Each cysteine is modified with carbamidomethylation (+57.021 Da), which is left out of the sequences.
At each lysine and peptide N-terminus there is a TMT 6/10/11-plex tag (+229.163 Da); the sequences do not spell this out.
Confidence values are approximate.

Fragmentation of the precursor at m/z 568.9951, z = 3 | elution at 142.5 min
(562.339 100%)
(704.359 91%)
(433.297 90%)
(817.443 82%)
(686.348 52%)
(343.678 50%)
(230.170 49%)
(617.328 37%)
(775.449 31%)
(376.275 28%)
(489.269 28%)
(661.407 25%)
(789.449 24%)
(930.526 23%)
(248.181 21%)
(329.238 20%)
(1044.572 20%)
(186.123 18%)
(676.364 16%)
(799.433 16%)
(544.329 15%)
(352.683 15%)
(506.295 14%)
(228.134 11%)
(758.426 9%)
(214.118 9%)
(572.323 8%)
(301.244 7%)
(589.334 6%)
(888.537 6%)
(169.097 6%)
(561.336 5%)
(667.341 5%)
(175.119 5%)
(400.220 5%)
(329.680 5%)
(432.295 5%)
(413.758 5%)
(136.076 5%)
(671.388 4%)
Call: VCQSLINVEGK (prob. 0.99)
Chemical formula: C68[13C]8H131N17[15N]2O22S; Calculated monoisotopic mass: 1703.9646 Da; Precursor error: -0.7 ppm; From protein: Type 1 phosphatidylinositol 4,5-bisphosphate 4-phosphatase (PIP4P1, Q86T03); Residues: 86-96; Neutral mass: 1703.963 Da; Order taken from the database: none
Assignments: 376.275 -> y1, 433.297 -> y2, 562.339 -> y3, 661.407 -> y4, 775.449 -> y5, 888.537 -> y6, 329.238 -> b1, 489.269 -> b2, 617.328 -> b3, 704.359 -> b4, 817.443 -> b5, 930.526 -> b6, 1044.572 -> b7, 544.329 -> y3-18, 758.426 -> y5-17, 686.348 -> b4-18, 799.433 -> b5-18, 301.244 -> a1, 589.334 -> a3, 676.364 -> a4, 789.449 -> a5, 186.123 -> internal NV-28, 214.118 -> internal NV, 228.134 -> internal IN, 230.170 -> whole tag

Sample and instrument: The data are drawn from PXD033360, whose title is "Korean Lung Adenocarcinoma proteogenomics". The sample was sourced from Homo sapiens. The sample: material: lung tissue; clinical group: never-smoker lung adenocarcinoma without EGFR or ALK alteration; extract: tryptic peptides, high-pH reversed-phase fraction, global proteome; fraction: 7. Digested with trypsin. Spectra were acquired by HCD fragmentation; the instrument was Q Exactive.